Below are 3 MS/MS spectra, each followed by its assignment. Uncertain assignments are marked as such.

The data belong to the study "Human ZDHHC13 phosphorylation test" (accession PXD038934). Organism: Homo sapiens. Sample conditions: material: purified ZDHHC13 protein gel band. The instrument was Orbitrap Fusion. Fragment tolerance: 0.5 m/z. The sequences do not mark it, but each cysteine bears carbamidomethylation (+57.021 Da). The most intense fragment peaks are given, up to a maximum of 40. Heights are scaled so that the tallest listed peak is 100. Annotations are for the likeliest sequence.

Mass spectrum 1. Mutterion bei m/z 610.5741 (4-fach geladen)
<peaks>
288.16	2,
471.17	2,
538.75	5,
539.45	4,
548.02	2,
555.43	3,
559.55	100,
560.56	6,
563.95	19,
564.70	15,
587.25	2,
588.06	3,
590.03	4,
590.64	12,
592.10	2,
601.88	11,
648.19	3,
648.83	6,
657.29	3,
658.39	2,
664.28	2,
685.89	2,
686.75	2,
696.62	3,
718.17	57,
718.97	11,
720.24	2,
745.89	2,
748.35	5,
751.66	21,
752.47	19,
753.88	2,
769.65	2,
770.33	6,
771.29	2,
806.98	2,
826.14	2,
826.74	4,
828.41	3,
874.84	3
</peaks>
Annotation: nothing assigned
Possible peptides: unassigned

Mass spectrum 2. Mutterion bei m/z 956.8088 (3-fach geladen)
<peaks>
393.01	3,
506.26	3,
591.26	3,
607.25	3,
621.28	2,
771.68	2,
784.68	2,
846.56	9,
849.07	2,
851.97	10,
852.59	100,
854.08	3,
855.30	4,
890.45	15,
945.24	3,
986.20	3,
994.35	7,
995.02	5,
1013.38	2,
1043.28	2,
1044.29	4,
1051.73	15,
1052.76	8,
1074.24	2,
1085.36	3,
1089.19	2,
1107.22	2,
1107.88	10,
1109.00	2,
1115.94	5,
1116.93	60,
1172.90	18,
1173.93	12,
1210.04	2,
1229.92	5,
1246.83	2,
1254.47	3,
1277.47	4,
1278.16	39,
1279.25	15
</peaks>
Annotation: nothing assigned
Possible peptides: not identified

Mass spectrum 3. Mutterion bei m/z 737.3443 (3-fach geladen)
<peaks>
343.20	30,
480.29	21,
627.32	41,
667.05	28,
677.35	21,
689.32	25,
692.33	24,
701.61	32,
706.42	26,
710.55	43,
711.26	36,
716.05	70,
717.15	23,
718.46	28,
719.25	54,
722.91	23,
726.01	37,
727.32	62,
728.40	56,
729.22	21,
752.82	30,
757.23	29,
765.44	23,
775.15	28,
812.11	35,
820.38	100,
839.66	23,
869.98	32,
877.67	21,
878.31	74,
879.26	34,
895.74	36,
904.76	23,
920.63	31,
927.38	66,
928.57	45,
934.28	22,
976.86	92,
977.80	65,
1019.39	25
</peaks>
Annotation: y3 = 343.20, y4 = 480.29, y5 = 627.32, y12-H2O^2 = 718.46, y12^2 = 727.32, b6 = 757.23, y13^2 = 820.38, y14^2 = 878.31, y15^2 = 927.38, b15^2 = 934.28, y16^2 = 976.86
Possible peptides:
  PCVVDWTSQYTM[Oxidation]VFHPAR - 90%
  PCVVDW[Oxidation]TSQYTMVFHPAR - 10%